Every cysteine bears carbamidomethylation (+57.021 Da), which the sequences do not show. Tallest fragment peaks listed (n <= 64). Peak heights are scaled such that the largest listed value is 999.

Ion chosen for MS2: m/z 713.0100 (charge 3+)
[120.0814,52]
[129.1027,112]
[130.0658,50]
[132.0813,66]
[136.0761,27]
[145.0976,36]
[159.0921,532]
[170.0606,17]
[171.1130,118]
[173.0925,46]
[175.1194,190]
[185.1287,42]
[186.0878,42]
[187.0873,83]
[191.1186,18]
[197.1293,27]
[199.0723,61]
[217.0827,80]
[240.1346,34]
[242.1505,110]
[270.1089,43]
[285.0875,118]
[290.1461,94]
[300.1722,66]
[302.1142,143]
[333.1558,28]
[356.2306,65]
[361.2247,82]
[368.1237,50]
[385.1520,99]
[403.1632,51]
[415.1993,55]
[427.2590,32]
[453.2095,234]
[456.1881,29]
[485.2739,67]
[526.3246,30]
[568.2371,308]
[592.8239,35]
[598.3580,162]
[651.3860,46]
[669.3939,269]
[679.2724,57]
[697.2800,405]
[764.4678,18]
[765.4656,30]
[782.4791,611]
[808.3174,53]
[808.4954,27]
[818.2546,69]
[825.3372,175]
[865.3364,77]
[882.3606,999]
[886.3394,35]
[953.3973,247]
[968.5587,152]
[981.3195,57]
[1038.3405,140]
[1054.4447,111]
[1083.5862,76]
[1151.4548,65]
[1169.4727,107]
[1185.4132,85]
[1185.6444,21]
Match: KQVELALWDTAGQEDYDR
How sure: 0.99
Could also be: none close
Theoretical neutral mass: 2136.0124 Da; Error: -2.0 ppm; Share of listed intensity explained: 80%; Backbone bonds with an ion: 15 of 17; Measured neutral mass: 2136.008 Da
Assigned peaks:
y7	882.3606
b7	782.4791
immonium W	159.0921
y5	697.2800
y4	568.2371
b6	669.3939
y8	953.3973
y3	453.2095
y1	175.1194
y6	825.3372
b5	598.3580
b8	968.5587
WD internal	302.1142
y9	1054.4447
y10	1169.4727
WDT-H2O internal	385.1520
y2	290.1461
DT internal	217.0827
y7-NH3	865.3364
b9	1083.5862
b4	485.2739
LW internal	300.1722
y10-H2O	1151.4548
b3	356.2306
DT-H2O internal	199.0723
y5-H2O	679.2724
LWD internal	415.1993
y6-NH3	808.3174
WDT internal	403.1632
b6-H2O	651.3860
TA internal	173.0925
LA internal	185.1287
GQ internal	186.0878
TA-CO internal	145.0976
b10++	592.8239
b2-NH3	240.1346
ELAL internal	427.2590
immonium Y	136.0761
b7-H2O	764.4678

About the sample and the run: The sample was taken from Homo sapiens. Fragmentation: HCD.